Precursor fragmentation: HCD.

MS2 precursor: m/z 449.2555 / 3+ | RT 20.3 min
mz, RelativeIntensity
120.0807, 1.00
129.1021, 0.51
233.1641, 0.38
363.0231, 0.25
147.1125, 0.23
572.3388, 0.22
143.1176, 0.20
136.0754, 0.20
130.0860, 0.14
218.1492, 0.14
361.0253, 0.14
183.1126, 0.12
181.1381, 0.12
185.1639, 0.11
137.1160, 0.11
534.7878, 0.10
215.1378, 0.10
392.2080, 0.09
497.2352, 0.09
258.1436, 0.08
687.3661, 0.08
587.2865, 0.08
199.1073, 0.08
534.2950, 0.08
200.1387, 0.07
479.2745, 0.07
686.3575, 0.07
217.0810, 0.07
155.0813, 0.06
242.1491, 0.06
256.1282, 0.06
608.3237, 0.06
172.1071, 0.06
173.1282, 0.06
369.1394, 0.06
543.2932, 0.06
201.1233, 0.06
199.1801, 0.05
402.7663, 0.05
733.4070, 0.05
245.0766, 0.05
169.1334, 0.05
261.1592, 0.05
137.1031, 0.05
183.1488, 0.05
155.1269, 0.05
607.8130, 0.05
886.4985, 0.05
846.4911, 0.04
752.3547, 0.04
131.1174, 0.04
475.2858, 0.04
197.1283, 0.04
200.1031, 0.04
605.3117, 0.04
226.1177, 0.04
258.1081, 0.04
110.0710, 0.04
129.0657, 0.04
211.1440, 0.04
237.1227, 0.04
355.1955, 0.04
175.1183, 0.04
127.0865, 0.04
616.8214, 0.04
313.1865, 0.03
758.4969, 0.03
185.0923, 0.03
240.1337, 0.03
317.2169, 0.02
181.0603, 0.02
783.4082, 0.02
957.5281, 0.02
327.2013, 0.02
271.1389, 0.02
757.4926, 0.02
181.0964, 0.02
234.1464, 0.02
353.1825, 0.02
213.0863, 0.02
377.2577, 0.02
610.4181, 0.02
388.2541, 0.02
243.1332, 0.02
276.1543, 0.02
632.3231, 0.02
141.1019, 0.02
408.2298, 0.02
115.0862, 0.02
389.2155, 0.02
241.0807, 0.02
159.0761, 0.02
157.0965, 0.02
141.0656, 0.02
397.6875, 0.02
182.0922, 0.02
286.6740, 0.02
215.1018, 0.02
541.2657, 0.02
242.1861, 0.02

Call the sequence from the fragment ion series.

Since the precursor at m/z 449.2555 has charge 3+, its neutral mass is 1344.745 Da.

y series read C-terminus first; origin at water plus a proton (19.018):
y1 147.1125: +128.0947 = K
y2 218.1492: +71.0367 = A
y3 317.2169: +99.0677 = V
y4 388.2541: +71.0372 = A
y5 475.2858: +87.0317 = S
y6 572.3388: +97.0530 = P
y7 687.3661: +115.0273 = D
y9 886.4985: +199.1324 = maybe A + K; order not shown
y10 957.5281: +71.0296 = A
Taking the last y ion from MH+ leaves 388.22 = an unresolved gap

b series, reading in from the N-terminus, initial value a proton (1.007):
b2 261.1592: +260.1519 = maybe F + L/I; order not shown
b3 389.2155: +128.0563 = Q

These steps get as far as {260.1519}QA{199.1324}DPSAVAK, leaving the gaps open.

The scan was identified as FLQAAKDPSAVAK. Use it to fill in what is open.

260.1519 = FL (calculated 260.152)
199.1324 = AK (calculated 199.132)
Total: 1344.740 Da calculated, 1344.745 Da from the precursor.

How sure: 0.99
Peaks accounted for:
120.08: immonium F
129.10: y(1)-H2O
130.09: y(1)-NH3
147.11: y(1)
200.14: y(2)-H2O
201.12: y(2)-NH3
218.15: y(2)
233.16: a(2)
240.13: internal SAV-H2O
242.15: internal AVA
256.13: internal PSA
258.14: internal SAV
261.16: b(2)
271.14: internal QAA
286.67: y(6)(2+)
313.19: internal LQA
317.22: y(3)
355.20: internal PSAV
388.25: y(4)
389.22: b(3)
408.23: y(8)(2+)
475.29: y(5)
479.27: y(10)(2+)
534.30: y(11)-H2O(2+)
534.79: y(11)-NH3(2+)
543.29: y(11)(2+)
572.34: y(6)
687.37: y(7)
886.50: y(9)
957.53: y(10)